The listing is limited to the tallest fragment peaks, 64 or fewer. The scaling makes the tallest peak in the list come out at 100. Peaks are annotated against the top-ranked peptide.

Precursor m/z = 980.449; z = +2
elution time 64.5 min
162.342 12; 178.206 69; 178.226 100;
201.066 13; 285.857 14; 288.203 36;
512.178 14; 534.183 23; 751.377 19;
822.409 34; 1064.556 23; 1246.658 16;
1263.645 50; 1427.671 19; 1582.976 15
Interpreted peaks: 288.203 (y2), 751.377 (y7), 822.409 (y8), 1064.556 (y9), 1263.645 (y12), 534.183 (b5)
Suggested sequence: (ac)-M(ox)ESGAYGAAK(gg)AGGSFDLR
Posterior probability: 90%
Close rivals: none
Elemental formula: C82H126N24O30S | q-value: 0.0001 | Protein: Synaptogyrin-2 (SYNGR2, O43760) | Organism: Homo sapiens | Order not fixed by the main ion series: M1-A5, G7-A9, G12-D16, L17-R18

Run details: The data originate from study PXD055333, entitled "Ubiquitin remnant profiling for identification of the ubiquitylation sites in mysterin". The material is from Homo sapiens. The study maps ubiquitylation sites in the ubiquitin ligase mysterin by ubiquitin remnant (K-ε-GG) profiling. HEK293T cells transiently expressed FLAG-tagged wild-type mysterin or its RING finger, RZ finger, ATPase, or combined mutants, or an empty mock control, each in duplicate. Recorded for this sample: strain: HEK293T; material: cells; genotype: mysterin RZ finger mutant (H4509A) overexpression; extract: K-ε-GG ubiquitin remnant peptide enrichment. The protease used was trypsin. Instrument used: Orbitrap Fusion Lumos. Fragmentation used: HCD.